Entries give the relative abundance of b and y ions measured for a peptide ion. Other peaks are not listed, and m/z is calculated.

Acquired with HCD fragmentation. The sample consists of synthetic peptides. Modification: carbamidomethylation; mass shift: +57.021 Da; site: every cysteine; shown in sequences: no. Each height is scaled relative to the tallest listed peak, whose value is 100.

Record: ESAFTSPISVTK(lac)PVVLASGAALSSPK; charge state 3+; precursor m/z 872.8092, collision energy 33
147.113 68 y(1)
217.082 18 b(2)
244.166 43 y(2)
331.198 23 y(3)
730.409 23 y(8)
817.441 72 y(9)
833.404 20 b(8)
888.479 65 y(10)
1001.563 100 y(11)
1100.631 67 y(12)
1296.752 49 y(14)

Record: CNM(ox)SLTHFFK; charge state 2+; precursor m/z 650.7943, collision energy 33
147.113 100 y(1)
294.181 84 y(2)
441.250 70 y(3)
513.758 16 y(8)++
578.309 42 y(4)
679.356 70 y(5)
792.440 41 y(6)
879.472 83 y(7)
1026.508 34 y(8)

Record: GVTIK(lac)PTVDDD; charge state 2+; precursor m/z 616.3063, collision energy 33
134.045 22 y(1)
157.097 18 b(2)
249.072 42 y(2)
258.145 62 b(3)
364.099 13 y(3)
371.229 27 b(4)
463.167 10 y(4)
564.215 7 y(5)
571.345 13 b(5)
661.268 100 y(6)
861.384 16 y(7)

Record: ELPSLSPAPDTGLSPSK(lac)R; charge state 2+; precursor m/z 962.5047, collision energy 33
175.119 8 y(1)
243.134 6 b(2)
340.187 4 b(3)
375.235 1 y(2)
427.219 5 b(4)
540.303 2 b(5)
559.320 13 y(4)
565.296 15 y(10)++
627.335 3 b(6)
646.352 11 y(5)
649.341 8 y(12)++
692.857 5 y(13)++
759.436 2 y(6)
816.457 7 y(7)
841.441 12 y(16)++
917.505 24 y(8)
1032.532 3 y(9)
1129.585 48 y(10)
1200.622 10 y(11)
1297.675 100 y(12)
1384.707 39 y(13)
1497.791 5 y(14)
1584.823 5 y(15)
1681.875 4 y(16)

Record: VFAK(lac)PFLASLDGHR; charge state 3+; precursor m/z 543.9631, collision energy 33
175.119 23 y(1)
185.103 2 y(3)++
247.144 40 b(2)
259.652 2 b(4)++
299.159 4 y(5)++
312.178 2 y(2)
318.181 10 b(3)
342.675 6 y(6)++
369.199 78 y(3)
378.193 4 y(7)++
484.226 46 y(4)
518.297 21 b(4)
556.796 47 y(10)++
597.310 22 y(5)
615.350 7 b(5)
656.854 11 y(11)++
684.342 79 y(6)
755.379 90 y(7)
762.419 22 b(6)
765.907 3 y(13)++
868.464 45 y(8)
875.503 6 b(7)
1015.532 19 y(9)
1112.585 100 y(10)

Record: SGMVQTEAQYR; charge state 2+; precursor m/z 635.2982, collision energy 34
145.061 3 b(2)
175.119 45 y(1)
276.101 59 b(3)
338.182 10 y(2)
375.170 11 b(4)
448.217 1 y(7)++
466.241 9 y(3)
503.228 1 b(5)
537.278 30 y(4)
666.321 28 y(5)
767.368 89 y(6)
895.427 100 y(7)
994.495 34 y(8)
1125.536 3 y(9)
1182.557 1 y(10)